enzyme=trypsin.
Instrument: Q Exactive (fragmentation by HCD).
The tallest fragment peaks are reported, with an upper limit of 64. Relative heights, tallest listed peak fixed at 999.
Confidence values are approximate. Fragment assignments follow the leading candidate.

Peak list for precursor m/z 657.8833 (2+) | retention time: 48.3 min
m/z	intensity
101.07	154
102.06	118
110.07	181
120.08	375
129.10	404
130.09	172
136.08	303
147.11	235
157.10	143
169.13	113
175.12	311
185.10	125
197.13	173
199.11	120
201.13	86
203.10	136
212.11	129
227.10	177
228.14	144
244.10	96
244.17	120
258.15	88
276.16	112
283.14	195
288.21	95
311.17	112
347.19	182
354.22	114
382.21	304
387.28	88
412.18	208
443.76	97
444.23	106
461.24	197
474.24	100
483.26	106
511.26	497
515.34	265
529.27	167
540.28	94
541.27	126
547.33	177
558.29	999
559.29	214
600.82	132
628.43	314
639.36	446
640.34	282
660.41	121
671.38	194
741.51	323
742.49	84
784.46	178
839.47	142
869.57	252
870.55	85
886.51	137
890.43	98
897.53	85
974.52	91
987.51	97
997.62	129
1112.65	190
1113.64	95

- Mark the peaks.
  175.12 [y1], 288.21 [y2], 387.28 [y3], 515.34 [y4], 628.43 [y5], 741.51 [y6], 869.57 [y7], 997.62 [y8], 1112.65 [y9], 203.10 [b2], 185.10 [b2-H2O], 101.07 [immonium Q]

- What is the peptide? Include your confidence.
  {"TTDQQLIQVIR": 0.99}

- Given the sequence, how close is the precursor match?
  That is an error of +16.5 ppm, since the calculated m/z is 657.8724.

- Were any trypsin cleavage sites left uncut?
  No missed sites.

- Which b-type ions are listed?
  b2.

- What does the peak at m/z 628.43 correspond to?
  Ion: y5. m/z: 628.43. Corresponds to the last 5 residues (IQVIR), charge 1+.